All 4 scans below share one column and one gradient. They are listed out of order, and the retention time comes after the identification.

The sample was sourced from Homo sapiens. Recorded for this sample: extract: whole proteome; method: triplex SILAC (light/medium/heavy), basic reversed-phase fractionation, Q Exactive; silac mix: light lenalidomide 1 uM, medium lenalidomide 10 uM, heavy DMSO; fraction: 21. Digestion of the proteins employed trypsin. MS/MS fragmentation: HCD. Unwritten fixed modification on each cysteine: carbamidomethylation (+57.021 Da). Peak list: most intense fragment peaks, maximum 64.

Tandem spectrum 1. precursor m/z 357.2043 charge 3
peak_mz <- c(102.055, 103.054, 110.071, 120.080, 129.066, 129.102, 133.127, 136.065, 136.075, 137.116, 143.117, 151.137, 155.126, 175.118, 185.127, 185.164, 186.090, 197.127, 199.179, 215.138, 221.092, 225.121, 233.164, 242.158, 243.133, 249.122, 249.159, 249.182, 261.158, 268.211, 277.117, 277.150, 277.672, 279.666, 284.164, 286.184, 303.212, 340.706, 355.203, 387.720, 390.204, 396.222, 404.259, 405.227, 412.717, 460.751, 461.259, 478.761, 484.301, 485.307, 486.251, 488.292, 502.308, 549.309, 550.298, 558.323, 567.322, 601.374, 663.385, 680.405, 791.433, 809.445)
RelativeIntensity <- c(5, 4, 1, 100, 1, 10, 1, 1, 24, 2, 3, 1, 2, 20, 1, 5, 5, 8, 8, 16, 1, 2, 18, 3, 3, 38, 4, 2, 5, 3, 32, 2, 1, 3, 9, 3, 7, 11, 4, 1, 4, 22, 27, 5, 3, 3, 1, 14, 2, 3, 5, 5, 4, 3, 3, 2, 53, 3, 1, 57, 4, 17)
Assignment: LFELYTKR
Reliability: firm
Close rivals: n/a
Matched peaks:
imm E 102.055
imm F 120.080
imm Y 136.075
y1 175.118
internal EL-28 215.138
internal EL-18 225.121
a2 233.164
internal EL 243.133
internal FE-28 249.122
b2 261.158
internal FE 277.117
y4(2+) 284.164
y2-17 286.184
y2 303.212
y5(2+) 340.706
b3 390.204
y6-18(2+) 396.222
y3 404.259
y6(2+) 405.227
y7(2+) 478.761
y4-18 549.309
y4-17 550.298
y4 567.322
y5 680.405
y6-18 791.433
y6 809.445
Recorded at 45.4 min

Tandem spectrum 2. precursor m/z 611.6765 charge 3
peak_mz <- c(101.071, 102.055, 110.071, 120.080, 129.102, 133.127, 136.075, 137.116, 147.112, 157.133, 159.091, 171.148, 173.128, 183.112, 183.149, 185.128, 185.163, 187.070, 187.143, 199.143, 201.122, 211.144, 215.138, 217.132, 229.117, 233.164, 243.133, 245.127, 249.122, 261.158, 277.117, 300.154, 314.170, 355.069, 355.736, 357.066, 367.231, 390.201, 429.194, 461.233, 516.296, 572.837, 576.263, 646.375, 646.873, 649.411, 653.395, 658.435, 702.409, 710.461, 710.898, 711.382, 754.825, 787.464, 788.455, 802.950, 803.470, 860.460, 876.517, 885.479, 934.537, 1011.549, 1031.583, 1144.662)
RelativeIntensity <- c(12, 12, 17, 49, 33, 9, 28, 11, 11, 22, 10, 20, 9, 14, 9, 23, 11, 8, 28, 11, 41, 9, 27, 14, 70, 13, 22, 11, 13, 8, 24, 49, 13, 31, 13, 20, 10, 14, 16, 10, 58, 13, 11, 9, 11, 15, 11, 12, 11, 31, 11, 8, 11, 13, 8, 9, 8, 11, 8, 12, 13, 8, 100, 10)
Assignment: IDALEFLPFEGKVNLK
Reliability: firm
Close rivals: n/a
Matched peaks:
imm E 102.055
imm F 120.080
y1-18 129.102
y1 147.112
internal AL-28 157.133
internal LP-28 183.149
internal AL 185.128
internal DA 187.070
a2 201.122
internal LP 211.144
internal LE-28 215.138
internal PF-28 217.132
b2 229.117
internal FL-28 233.164
internal LE 243.133
internal PF 245.127
internal EF-28 249.122
internal FL 261.158
internal EF 277.117
b3 300.154
internal ALE 314.170
internal LEF 390.201
internal DALE 429.194
y9(2+) 516.296
y10(2+) 572.837
y11(2+) 646.375
y11(2+)+i 646.873
y12(2+) 710.898
y7 787.464
y14(2+) 802.950
y15(2+) 860.460
y8 934.537
y9 1031.583
y10 1144.662
Recorded at 89.3 min

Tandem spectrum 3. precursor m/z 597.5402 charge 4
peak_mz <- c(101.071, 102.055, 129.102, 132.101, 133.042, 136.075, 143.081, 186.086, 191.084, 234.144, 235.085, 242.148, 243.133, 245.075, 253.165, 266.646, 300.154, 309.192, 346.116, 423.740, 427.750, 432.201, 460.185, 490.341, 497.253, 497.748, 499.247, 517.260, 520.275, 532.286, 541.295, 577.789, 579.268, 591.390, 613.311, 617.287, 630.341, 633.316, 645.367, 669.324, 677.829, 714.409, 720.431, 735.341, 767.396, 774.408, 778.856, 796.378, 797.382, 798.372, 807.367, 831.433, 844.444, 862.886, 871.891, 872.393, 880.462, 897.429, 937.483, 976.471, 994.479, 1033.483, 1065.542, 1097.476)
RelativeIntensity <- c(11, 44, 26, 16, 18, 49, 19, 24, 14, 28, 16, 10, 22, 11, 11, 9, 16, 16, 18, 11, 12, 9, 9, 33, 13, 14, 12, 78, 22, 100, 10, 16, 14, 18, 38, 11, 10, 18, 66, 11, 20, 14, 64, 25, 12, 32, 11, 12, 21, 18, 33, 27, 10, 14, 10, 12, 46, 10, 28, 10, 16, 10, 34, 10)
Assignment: LRFDIEGSDEADGSKHLPGESK
Reliability: firm
Close rivals: n/a
Matched peaks:
imm E 102.055
y1-18 129.102
y2 234.144
internal IE 243.133
internal DE 245.075
b2-17 253.165
b4(2+) 266.646
internal IEG 300.154
y5-18 499.247
y5 517.260
y10(2+) 520.275
b4 532.286
y11(2+) 577.789
y12(2+) 613.311
b11(2+) 617.287
y6 630.341
b5 645.367
y13(2+) 677.829
y14(2+) 735.341
y7 767.396
b6 774.408
y15(2+) 778.856
y16-18(2+) 798.372
y16(2+) 807.367
b7 831.433
y17-18(2+) 862.886
y17(2+) 871.891
y17(2+)+i 872.393
b9 1033.483
Probable second peptide in the scan: KVYENYPTYDLTER/3 at m/z 597.62, with y5 633.316, y6 796.378, b6 797.382, y7 897.429, y8 994.479
Recorded at 45.9 min

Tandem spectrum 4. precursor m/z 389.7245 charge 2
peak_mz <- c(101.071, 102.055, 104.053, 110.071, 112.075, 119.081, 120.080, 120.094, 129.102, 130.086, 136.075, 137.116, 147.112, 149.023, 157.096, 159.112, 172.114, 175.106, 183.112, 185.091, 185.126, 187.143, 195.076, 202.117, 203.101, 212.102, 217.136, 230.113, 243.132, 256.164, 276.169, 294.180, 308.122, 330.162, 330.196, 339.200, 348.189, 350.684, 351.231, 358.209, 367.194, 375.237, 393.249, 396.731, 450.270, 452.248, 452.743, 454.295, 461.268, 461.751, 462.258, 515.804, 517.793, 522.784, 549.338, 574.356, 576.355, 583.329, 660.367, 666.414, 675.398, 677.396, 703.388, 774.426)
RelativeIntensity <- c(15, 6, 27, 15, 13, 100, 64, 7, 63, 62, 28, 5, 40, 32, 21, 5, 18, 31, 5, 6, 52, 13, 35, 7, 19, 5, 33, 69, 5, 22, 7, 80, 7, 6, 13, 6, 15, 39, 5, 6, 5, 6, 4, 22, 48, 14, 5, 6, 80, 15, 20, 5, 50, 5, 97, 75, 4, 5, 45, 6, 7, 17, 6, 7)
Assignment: TQVGVFK
Reliability: firm
Close rivals: n/a
Matched peaks:
imm Q 101.071
imm F 120.080
y1-18 129.102
y1-17 130.086
y1 147.112
a2 202.117
b2-18 212.102
b2 230.113
internal VGV 256.164
y2-18 276.169
y2 294.180
y6(2+) 339.200
y3-18 375.237
y3 393.249
y4 450.270
y5 549.338
y6-17 660.367
y6 677.396
Recorded at 29.8 min